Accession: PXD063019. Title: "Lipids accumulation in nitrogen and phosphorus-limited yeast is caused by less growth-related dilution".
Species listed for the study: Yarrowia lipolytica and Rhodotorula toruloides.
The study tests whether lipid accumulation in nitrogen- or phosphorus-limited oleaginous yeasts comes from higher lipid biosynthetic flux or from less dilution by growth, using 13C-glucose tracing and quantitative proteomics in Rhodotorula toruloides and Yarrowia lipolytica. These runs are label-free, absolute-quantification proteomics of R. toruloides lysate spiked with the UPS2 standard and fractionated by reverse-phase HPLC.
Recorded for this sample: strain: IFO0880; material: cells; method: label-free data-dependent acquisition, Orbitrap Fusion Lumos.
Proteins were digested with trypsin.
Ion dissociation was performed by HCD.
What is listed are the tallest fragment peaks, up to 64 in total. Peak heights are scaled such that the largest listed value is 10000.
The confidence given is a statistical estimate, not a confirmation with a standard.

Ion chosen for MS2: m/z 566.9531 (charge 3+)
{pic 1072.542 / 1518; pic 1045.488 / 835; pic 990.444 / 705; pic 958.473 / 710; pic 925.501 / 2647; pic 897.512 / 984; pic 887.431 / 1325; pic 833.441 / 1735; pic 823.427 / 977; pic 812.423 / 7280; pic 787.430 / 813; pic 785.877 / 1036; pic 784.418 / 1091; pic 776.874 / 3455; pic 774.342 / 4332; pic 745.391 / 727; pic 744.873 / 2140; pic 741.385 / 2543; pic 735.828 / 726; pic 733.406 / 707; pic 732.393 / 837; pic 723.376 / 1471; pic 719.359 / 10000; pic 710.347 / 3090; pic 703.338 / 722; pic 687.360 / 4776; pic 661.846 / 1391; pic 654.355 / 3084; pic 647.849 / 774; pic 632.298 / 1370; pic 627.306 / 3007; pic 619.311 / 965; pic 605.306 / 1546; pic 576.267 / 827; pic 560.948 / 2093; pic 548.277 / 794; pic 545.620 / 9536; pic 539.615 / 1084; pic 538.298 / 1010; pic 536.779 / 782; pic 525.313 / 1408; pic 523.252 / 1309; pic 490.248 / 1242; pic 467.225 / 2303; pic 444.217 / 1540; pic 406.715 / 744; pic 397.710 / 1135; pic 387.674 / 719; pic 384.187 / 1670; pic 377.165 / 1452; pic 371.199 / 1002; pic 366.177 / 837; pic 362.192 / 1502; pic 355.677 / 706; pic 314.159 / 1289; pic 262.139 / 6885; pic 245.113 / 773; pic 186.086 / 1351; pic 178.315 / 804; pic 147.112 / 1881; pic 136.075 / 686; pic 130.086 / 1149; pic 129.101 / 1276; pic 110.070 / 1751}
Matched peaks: imm(H) at 110.070, y1-18 at 129.101, y1-17 at 130.086, y1 at 147.112, y2-17 at 245.113, y2 at 262.139, y5^2+ at 314.159, y6-64^2+ at 355.677, b7-18^2+ at 362.192, int. HLD at 366.177, b7^2+ at 371.199, y3 at 377.165, y6^2+ at 387.674, b8-18^2+ at 397.710, b8^2+ at 406.715, y7^2+ at 444.217, y4 at 490.248, y9^2+ at 523.252, b5 at 525.313, b10^2+ at 536.779, p-64^3+ at 545.620, p-18^3+ at 560.948, b11^2+ at 605.306, y5 at 627.306, b6 at 654.355, b12^2+ at 661.846, b13-18^2+ at 710.347, b13^2+ at 719.359, b7-18 at 723.376, b7 at 741.385, y6 at 774.342, b14^2+ at 776.874, b8 at 812.423, y7-64 at 823.427, y7 at 887.431, a9 at 897.512, b9 at 925.501, y8 at 958.473, y9 at 1045.488, b10 at 1072.542
Candidates:
1) RPISAESAIM[+15.9949]HLDDK (confidence 99%)
Formula: C71H119N21O25S
Error: -1.9 ppm
Matched intensity: 75%
Backbone bonds with an ion: 10 of 14
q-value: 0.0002
Order not shown by the fragments: R1-A5